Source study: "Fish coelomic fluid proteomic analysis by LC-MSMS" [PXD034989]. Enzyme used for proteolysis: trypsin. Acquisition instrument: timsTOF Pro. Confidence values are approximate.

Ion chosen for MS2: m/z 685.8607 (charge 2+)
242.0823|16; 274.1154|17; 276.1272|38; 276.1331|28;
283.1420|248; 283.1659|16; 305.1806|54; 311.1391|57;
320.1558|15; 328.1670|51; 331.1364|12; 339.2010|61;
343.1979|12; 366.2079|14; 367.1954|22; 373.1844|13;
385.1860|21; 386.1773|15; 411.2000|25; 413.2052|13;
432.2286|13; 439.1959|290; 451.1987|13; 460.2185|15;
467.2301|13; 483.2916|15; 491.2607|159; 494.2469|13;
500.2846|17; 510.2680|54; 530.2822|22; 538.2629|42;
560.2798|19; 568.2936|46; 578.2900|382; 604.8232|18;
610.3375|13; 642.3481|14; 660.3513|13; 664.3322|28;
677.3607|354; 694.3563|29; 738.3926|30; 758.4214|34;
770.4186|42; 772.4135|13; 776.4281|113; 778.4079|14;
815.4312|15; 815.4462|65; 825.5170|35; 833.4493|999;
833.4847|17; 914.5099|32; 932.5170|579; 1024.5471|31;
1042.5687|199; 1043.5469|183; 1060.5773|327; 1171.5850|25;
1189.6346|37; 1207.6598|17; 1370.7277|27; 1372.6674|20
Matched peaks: int. SW (274.1154); int. FQ (276.1331); a2 (283.1420); y3 (305.1806); b2 (311.1391); int. SWG (331.1364); int. GVVS (343.1979); int. VSW (373.1844); a3 (411.2000); b3 (439.1959); y4 (491.2607); a4 (510.2680); b4 (538.2629); y5-H2O (560.2798); y5 (578.2900); y6 (677.3607); b6 (694.3563); y7-H2O (758.4214); y7 (776.4281); y8-H2O (815.4462); y8 (833.4493); y9-H2O (914.5099); y9 (932.5170); y10-H2O (1042.5687); y10-NH3 (1043.5469); y10 (1060.5773); y11-H2O (1189.6346)
Candidate: YFQVGVVSWGTK [0.99]
Modified residues: none
Calculated mass: 1369.7030 Da
Precursor mass error: +2.8 ppm
Share of listed intensity explained: 84%
Bonds covered: 8 of 11
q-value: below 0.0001
Neutral mass: 1369.707 Da